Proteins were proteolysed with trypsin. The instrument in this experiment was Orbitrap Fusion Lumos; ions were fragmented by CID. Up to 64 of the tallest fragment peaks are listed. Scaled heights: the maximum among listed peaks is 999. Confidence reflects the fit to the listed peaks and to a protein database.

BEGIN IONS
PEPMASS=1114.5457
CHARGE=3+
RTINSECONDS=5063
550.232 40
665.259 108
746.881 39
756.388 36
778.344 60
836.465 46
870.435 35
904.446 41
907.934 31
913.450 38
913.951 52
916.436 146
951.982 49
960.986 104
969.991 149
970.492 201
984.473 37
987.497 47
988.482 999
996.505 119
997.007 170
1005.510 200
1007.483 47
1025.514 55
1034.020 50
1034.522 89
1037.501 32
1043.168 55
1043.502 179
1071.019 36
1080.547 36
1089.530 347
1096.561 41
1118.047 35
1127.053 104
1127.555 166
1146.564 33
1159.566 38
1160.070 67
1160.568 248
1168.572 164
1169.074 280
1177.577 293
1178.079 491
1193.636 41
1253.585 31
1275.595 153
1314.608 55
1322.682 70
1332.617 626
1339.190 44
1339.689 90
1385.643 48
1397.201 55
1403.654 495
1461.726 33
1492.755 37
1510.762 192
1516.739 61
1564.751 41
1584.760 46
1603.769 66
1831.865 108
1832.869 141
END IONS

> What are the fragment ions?
550.232: y4
665.259: y5
778.344: y6
988.482: y8
1089.530: y9
1160.568: y10
1275.595: y11
1332.617: y12
1403.654: y13
1516.739: y14
1603.769: y15
1831.865: y17
916.436: y17^2
1253.585: y23^2
1043.168: y29^3
836.465: b8
1080.547: b10
1193.636: b11
1322.682: b12
1510.762: b14
913.450: b17^2
969.991: b18^2
1005.510: b19^2
1034.020: b20^2
1127.053: b22^2
1177.577: b23^2
1339.190: b26^2
1314.608: y12-H2O
1385.643: y13-H2O
1492.755: b14-H2O
746.881: b14-H2O^2
904.446: b17-H2O^2
960.986: b18-H2O^2
996.505: b19-H2O^2
1025.514: b20-NH3^2
1118.047: b22-H2O^2
1168.572: b23-H2O^2
1169.074: b23-NH3^2
913.951: b17^2 M+1
970.492: b18^2 M+1
997.007: b19-H2O^2 M+1
1034.522: b20^2 M+1
1043.502: y29^3 M+1
1127.555: b22^2 M+1
1178.079: b23^2 M+1
1339.689: b26^2 M+1
1832.869: y17 M+1

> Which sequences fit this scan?
1. LTPRPSPSPM[+15.9949]IESTPMSIAGDATPLLDEMDR [confident]